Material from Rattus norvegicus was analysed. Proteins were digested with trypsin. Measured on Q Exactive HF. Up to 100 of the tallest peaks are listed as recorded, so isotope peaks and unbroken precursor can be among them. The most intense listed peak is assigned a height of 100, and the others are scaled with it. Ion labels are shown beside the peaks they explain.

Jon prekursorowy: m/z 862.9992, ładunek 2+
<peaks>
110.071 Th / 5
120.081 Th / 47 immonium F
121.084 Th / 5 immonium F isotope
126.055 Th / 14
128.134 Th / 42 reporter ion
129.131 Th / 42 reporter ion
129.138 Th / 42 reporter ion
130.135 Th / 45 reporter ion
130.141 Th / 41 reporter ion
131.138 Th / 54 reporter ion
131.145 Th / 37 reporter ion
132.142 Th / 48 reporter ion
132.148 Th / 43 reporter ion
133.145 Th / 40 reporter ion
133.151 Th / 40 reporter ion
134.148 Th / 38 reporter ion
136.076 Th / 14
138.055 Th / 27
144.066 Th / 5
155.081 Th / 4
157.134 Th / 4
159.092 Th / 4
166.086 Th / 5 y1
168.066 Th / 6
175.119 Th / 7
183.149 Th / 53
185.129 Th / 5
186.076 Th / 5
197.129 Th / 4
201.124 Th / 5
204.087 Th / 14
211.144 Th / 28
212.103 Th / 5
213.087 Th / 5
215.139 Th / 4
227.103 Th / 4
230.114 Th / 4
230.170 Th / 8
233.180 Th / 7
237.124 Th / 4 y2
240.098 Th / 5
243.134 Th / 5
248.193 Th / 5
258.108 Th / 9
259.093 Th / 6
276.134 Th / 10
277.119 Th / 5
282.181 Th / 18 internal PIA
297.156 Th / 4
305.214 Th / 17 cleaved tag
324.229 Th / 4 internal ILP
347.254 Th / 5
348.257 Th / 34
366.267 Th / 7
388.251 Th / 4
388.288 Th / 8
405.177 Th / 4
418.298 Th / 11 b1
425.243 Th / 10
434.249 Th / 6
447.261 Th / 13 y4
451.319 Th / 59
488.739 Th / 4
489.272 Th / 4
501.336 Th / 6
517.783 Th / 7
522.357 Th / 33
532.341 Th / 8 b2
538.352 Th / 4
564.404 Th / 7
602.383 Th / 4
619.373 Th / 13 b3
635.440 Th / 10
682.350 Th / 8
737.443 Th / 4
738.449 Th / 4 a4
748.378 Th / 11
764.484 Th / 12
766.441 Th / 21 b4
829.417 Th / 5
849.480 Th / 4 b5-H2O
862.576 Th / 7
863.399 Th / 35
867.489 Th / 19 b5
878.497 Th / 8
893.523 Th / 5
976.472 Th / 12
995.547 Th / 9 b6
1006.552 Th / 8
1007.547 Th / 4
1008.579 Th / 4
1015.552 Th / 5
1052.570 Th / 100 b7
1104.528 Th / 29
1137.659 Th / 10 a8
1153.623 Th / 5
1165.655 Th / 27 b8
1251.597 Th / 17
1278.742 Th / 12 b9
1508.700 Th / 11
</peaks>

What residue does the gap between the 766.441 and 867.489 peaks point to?
gap=101.048; residue=threonine (T); residue mass=101.048

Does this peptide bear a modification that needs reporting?
Yes. What should be reported: a TMTpro tag on the N-terminus.

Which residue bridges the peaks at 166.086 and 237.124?
The residue mass of alanine (A) is 71.037, which matches the gap of 71.038.

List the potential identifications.
[TMTpro]-LNSFTQGILPIAF, very strong, 99%

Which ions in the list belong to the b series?
b1, b2, b3, b4, b5, b6, b7, b8 and b9.